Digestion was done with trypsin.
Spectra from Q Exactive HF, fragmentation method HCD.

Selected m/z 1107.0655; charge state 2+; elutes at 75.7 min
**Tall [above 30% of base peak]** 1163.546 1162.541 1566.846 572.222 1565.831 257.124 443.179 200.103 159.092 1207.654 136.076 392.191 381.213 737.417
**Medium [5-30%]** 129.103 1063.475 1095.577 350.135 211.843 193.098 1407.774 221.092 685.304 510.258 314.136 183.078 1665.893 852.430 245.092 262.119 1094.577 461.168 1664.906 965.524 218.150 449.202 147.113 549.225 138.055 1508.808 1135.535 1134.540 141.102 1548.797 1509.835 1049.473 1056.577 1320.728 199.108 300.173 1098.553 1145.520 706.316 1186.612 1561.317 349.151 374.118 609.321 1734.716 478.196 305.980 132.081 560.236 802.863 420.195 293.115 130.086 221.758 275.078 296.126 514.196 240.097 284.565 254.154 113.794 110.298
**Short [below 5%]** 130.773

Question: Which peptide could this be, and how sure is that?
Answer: AQGYEVGTSLLEIDKVEYAK
Probability correct: 99%

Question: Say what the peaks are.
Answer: y1-H2O = 129.10, y1-NH3 = 130.09, imm(Y) = 136.08, y1 = 147.11, b2-NH3 = 183.08, b2 = 200.10, y2 = 218.15, b3-NH3 = 240.10, b3 = 257.12, QGY internal = 349.15, GYE internal = 350.14, y3 = 381.21, a4 = 392.19, b4 = 420.20, GYEV internal = 449.20, y4 = 510.26, b5 = 549.23, y5 = 609.32, y6 = 737.42, y7 = 852.43, y8 = 965.52, y9 = 1094.58, prec-NH3++ = 1098.55, y10 = 1207.65, y11 = 1320.73, y12 = 1407.77, y13 = 1508.81, y14-NH3 = 1548.80, y14 = 1565.83, y14 13C = 1566.85, y15 = 1664.91

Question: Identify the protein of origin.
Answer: Phosphoglycerate kinase (pgk, Q181T8), residues 234 to 253.

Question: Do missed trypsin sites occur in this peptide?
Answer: missed=1; after K15.

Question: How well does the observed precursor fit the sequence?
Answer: Error in ppm: -4.5 (calculated m/z 1107.0704).

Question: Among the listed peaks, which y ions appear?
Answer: y1, y2, y3, y4, y5, y6, y7, y8, y9, y10, y11, y12, y13, y14 and y15.